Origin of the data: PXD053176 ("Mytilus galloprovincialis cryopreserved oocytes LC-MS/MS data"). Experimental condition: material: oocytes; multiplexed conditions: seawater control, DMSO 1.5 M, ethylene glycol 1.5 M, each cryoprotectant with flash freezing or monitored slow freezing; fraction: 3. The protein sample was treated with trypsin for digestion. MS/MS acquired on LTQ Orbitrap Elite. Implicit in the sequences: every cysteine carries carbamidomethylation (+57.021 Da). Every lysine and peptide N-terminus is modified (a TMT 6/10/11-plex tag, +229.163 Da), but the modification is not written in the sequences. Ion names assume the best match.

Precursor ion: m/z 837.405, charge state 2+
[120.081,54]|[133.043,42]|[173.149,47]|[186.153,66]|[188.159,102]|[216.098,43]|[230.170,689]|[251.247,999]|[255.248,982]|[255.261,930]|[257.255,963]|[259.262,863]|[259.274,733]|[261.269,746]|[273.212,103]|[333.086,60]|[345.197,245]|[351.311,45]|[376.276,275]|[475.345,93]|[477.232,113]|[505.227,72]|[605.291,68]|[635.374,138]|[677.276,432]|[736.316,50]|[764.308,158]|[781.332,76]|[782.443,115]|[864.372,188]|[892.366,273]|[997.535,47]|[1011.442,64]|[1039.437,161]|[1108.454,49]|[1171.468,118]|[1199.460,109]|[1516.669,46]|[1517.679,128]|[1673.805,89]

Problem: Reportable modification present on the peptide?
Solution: No reportable modification.

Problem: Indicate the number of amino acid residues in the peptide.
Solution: It contains 10 residues.

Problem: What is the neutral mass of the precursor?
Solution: Subtract 1.00728 from the m/z and multiply the result by 2: 1672.795 Da.

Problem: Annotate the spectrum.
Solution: 376.276 -> y1 +K, 475.345 -> y2 +V, 635.374 -> y3 +C, 782.443 -> y4 +F, 997.535 -> y6 +SQ, 345.197 -> b1 +D, 505.227 -> b2 +C, 677.276 -> b4 +GD, 764.308 -> b5 +S, 892.366 -> b6 +Q, 1039.437 -> b7 +F, 1199.460 -> b8 +C, 477.232 -> a2, 736.316 -> a5, 864.372 -> a6, 1011.442 -> a7, 1171.468 -> a8, 1673.805 -> p, 333.086 -> internal CGD, 120.081 -> imm. F, 133.043 -> imm. C(cam), 230.170 -> cleaved tag

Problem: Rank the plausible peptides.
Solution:
1) DCGDSQFCVK (secure)

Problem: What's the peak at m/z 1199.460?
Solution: m/z 1199.460 is b8: the first 8 residues (DCGDSQFC), charge 1+.

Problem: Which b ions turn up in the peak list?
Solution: b1, b2, b4, b5, b6, b7 and b8.

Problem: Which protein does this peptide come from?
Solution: Protein sleepless (MGAL_10B070856, A0A8B6EGK1), residues 47 to 56.

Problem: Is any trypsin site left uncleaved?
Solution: Zero missed sites.